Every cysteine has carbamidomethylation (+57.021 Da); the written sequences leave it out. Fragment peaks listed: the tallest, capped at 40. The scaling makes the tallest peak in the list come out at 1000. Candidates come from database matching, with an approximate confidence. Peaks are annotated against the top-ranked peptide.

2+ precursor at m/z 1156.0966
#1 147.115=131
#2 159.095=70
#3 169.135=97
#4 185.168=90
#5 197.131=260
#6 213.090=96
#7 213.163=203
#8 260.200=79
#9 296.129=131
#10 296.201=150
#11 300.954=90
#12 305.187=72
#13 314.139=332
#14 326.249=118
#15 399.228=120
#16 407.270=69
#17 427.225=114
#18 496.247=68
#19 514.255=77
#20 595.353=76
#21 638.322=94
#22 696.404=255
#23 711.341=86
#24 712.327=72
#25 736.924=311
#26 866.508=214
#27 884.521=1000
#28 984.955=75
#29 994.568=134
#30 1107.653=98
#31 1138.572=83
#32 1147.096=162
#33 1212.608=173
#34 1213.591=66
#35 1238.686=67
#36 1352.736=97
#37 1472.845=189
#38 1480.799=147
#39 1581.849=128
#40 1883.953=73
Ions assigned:
- y1, 147.115
- imm. W, 159.095
- a2, 185.168
- b2, 213.163
- y3, 305.187
- b3, 326.249
- y6, 638.322
- y18-17(2+), 984.955
- precursor-18(2+), 1147.096
- y11, 1212.608
What it could be:
#1 LVIW(ox)NGPM(ox)GVFELNAFADGTK (speculative)

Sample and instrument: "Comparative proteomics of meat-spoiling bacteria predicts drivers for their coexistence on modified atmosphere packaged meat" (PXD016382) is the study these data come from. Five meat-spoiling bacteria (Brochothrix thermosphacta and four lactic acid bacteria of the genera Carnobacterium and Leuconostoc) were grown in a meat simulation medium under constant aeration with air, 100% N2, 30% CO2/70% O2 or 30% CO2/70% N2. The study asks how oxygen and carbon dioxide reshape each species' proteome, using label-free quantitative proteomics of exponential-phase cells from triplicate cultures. The protease used was trypsin. Fragmentation: HCD; instrument: Q Exactive HF-X.